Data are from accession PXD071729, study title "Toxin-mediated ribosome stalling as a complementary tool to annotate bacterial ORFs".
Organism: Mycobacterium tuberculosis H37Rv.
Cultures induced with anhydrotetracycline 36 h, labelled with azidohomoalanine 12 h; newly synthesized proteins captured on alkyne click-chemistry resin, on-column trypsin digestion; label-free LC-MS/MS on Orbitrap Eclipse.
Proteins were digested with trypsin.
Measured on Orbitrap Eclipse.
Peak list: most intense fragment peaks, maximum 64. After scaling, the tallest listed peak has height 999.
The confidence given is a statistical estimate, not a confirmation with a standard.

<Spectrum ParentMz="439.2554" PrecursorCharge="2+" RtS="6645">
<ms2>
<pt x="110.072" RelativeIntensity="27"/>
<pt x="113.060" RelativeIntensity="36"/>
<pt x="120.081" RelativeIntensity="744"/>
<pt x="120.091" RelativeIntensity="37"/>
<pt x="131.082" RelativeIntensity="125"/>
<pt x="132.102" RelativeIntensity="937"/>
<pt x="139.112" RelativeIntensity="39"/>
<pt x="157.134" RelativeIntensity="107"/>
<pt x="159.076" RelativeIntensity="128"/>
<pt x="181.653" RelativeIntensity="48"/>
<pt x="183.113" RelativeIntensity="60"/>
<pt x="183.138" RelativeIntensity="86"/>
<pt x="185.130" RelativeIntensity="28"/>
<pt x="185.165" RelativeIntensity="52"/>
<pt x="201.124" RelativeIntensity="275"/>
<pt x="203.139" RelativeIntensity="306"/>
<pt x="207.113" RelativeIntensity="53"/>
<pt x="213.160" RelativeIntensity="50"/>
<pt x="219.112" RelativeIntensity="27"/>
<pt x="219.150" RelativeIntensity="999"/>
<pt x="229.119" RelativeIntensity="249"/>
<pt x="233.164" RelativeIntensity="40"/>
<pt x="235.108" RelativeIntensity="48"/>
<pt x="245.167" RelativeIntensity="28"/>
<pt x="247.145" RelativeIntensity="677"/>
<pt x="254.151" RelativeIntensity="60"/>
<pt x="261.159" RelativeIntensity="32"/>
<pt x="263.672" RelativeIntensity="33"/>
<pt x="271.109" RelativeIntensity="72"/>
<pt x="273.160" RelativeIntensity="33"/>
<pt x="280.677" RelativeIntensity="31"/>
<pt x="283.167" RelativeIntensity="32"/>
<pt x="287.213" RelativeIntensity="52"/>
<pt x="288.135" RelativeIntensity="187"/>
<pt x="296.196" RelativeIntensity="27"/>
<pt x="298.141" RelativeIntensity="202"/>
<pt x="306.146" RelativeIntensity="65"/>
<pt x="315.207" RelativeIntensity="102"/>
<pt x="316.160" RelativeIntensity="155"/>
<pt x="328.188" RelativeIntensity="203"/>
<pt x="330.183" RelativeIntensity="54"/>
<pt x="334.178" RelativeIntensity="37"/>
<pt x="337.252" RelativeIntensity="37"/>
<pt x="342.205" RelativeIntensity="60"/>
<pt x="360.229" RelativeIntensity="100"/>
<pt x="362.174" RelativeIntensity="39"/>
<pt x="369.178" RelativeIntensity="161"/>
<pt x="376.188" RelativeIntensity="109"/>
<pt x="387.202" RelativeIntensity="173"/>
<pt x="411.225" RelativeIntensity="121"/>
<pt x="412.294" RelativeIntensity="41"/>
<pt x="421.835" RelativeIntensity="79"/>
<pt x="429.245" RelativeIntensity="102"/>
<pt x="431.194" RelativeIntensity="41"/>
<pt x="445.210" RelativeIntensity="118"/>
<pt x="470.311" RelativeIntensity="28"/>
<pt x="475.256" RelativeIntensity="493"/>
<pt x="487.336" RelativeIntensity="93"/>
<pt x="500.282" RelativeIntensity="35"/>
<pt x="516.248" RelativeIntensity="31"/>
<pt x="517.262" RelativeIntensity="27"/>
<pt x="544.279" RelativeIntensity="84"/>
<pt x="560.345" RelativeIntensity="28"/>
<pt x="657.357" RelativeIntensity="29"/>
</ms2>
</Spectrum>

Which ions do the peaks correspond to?
132.10 -> y(1); 203.14 -> y(2); 247.15 -> b(2); 360.23 -> b(3); 475.26 -> b(4); 185.13 -> y(2)-H2O; 657.36 -> b(6)-H2O; 219.15 -> a(2); 131.08 -> int(SA-CO); 159.08 -> int(SA); 183.11 -> int(IS-H2O); 185.17 -> int(VI-CO); 201.12 -> int(IS); 213.16 -> int(VI); 229.12 -> int(ID); 328.19 -> int(VID); 342.21 -> int(IDI); 120.08 -> imm. F

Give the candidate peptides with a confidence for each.
FVIDISAL, probability 95%

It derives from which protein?
NADP-dependent alcohol dehydrogenase C (adhC, P9WQC5), residues 339 to 346.